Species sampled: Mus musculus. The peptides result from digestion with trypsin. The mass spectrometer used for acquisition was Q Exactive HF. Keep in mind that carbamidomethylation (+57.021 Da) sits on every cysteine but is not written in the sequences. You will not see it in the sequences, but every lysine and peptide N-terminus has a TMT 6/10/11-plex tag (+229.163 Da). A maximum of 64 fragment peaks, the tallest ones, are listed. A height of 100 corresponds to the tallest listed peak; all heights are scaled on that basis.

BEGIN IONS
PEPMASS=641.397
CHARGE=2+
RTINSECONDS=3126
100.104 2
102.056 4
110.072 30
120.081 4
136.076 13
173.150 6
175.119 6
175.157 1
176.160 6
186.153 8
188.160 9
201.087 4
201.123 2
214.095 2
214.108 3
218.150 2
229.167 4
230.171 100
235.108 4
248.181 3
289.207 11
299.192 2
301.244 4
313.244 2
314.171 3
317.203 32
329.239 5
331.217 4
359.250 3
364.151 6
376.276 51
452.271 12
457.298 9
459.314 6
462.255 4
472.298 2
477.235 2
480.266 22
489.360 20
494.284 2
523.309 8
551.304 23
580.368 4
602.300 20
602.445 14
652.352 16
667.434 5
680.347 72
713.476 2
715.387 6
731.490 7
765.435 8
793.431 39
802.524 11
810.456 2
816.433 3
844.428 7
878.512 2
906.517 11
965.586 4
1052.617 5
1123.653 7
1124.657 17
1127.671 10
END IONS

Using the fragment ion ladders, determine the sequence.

The precursor appears at m/z 641.397 with charge 2+; its neutral mass is 1280.779 Da.

y ladder from the C-terminus, baseline water + proton = 19.018:
y1 376.276: +357.258 = K(+229.16)
y2 489.360: +113.084 = L/I
y3 602.445: +113.085 = L/I
y4 731.490: +129.045 = E
y5 802.524: +71.034 = A
y6 965.586: +163.062 = Y
Remaining mass between the last y ion and MH+: 316.20 = S with the terminal +229.16

With a proton (1.007) as the starting point, the b ladder from the N-terminus reads:
b1 317.203: +316.196 = S with the terminal +229.16
b2 480.266: +163.063 = Y
b3 551.304: +71.038 = A
b4 680.347: +129.043 = E
b5 793.431: +113.084 = L/I
b6 906.517: +113.086 = L/I
Gap between the last b ion and the whole peptide (MH+, less water): 357.26 = K(+229.16)

Matched to SYAELIK, 1280.775 Da calc. The ladders do not distinguish L from I.

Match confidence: 99%
Labelled peaks:
* 102.06 = immonium E
* 136.08 = immonium Y
* 201.09 = internal AE
* 230.17 = cleaved tag
* 235.11 = internal YA
* 289.21 = a1
* 314.17 = internal AEL
* 317.20 = b1
* 359.25 = y1-17
* 364.15 = internal YAE
* 376.28 = y1
* 452.27 = a2
* 462.26 = b2-18
* 477.24 = internal YAEL
* 480.27 = b2
* 489.36 = y2
* 523.31 = a3
* 551.30 = b3
* 602.45 = y3
* 652.35 = a4
* 680.35 = b4
* 713.48 = y4-18
* 731.49 = y4
* 765.44 = a5
* 793.43 = b5
* 802.52 = y5
* 906.52 = b6
* 965.59 = y6